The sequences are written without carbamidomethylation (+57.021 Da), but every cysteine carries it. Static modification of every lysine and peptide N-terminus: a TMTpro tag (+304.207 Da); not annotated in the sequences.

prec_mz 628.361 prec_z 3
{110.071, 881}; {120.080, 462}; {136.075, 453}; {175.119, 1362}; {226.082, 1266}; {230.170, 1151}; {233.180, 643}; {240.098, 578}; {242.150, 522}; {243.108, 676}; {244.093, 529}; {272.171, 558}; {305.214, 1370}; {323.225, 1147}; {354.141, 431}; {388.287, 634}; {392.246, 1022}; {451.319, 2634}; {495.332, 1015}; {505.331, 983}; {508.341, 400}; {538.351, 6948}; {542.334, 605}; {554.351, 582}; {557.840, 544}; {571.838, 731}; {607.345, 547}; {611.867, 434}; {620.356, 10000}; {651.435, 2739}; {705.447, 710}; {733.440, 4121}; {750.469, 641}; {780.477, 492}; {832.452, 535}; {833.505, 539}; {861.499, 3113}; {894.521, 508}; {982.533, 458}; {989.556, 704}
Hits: {"SLDLQQNEISK": 0.99}
PTMs: only the fixed ones
Monoisotopic mass: 1882.0657 Da
Matched intensity: 72%
From protein: Leucine-rich repeat-containing protein 17 (LRRC17, Q8N6Y2)
Location: 109-119
Species: Homo sapiens
Residues whose order the peaks leave open: none
Peak identities: 226.082 -> internal NE-18, 242.150 -> internal LQ, 243.108 -> internal QN, 244.093 -> internal NE, 305.214 -> intact tag, 392.246 -> b1, 451.319 -> y1, 505.331 -> b2, 538.351 -> y2, 620.356 -> b3, 651.435 -> y3, 705.447 -> a4, 733.440 -> b4, 780.477 -> y4, 833.505 -> a5, 861.499 -> b5, 894.521 -> y5, 989.556 -> b6

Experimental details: The sample analysed here came from Homo sapiens. The peptides come from proteins digested with trypsin. Tandem mass spectra were obtained on Orbitrap Exploris 480 by means of HCD fragmentation.